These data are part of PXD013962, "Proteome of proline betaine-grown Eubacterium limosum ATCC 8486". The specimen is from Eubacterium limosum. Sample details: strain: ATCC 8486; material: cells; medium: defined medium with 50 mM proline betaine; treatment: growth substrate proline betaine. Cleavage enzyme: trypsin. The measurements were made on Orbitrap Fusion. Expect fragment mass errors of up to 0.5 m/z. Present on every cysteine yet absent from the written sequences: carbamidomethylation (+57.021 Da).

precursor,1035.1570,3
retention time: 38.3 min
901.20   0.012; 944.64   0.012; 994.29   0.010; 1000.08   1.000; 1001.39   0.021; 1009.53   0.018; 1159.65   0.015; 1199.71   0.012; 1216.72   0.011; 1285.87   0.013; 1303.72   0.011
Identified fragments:
y20-18^2: 1000.08
Suggested sequence: STYGGLGCAYGGEMIGIISGPSISDVESGLR
Est. probability: 60%
Competing matches: another sequence or form 40%
Neutral mass: 3102.449 Da